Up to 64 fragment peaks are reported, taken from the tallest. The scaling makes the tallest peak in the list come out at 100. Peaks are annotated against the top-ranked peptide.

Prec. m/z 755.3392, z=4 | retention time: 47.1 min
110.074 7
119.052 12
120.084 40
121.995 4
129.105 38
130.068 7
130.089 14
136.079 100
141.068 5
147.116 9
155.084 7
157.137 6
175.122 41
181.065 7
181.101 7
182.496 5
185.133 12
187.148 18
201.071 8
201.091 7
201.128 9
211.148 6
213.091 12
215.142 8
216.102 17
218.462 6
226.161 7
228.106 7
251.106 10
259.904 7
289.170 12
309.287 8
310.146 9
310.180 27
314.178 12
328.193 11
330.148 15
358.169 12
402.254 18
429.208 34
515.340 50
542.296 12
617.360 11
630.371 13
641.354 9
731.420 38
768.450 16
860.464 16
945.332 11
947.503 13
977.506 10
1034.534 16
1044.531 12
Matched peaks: 515.340 [y4], 860.464 [y7 +ETD]
Possible identities:
1. GSQNIAEASSYAGEGYGAAQ(deam)ASSETDLLNR: doubtful
2. GSQN(deam)IAEASSYAGEGYGAAQASSETDLLNR: doubtful
3. GSQ(deam)NIAEASSYAGEGYGAAQASSETDLLNR: doubtful
Positional isomers that this scan does not fully resolve.

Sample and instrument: The sample derives from Homo sapiens. Frag. method: HCD.